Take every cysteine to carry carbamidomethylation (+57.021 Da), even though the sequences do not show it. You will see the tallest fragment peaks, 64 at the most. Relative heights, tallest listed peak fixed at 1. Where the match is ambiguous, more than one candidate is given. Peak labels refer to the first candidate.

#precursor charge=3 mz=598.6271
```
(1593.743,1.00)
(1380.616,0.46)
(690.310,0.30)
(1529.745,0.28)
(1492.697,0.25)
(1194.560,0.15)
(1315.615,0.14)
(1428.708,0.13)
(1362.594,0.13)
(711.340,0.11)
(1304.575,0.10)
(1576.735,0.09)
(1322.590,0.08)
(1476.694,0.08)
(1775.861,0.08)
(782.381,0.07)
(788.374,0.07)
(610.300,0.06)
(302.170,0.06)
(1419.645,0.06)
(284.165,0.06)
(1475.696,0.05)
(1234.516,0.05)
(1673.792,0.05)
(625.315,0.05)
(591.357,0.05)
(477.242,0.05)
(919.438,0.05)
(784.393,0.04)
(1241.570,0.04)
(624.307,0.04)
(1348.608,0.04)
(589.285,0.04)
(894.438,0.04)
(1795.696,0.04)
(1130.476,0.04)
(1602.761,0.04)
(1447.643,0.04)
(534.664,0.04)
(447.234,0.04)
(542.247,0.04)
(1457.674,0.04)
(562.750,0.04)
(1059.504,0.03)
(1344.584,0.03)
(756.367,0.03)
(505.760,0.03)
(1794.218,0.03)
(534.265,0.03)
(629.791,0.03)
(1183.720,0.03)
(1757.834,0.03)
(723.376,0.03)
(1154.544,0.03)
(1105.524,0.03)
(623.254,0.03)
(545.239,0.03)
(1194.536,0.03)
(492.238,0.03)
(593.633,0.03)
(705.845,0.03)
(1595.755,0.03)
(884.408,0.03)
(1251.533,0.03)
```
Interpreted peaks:
302.17 b3
447.23 y3
610.30 y4
690.31 y12(2+)
711.34 y5
782.38 y6
788.37 y14-H2O(2+)
919.44 y7
1059.50 y9-CH4SO
1194.54 y10
1304.58 y11-H2O
1315.62 y12-CH4SO
1322.59 y11
1362.59 y12-NH3
1492.70 y13
1529.75 y14-CH4SO
1593.74 y14
Top hit: TVTLGQAGM(ox)HATYYHK
Confidence: 99%
Mods: oxidation on M9
Monoisotopic mass: 1792.8567 Da
Backbone bonds with an ion: 10 of 15
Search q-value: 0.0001
Cleavage: one end was not made by the enzyme

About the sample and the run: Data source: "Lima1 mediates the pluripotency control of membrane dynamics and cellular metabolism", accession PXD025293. The sample originates from Mus musculus. Recorded for this sample: treatment: proximity-dependent biotinylation of Lima1 interactors; extract: anti-biotin antibody enrichment of biotinylated peptides. Enzymatic digestion was performed using trypsin. Data were collected on timsTOF Pro. Peaks come from MaxQuant's processed lists, in which most multiply charged fragments are given as 1+.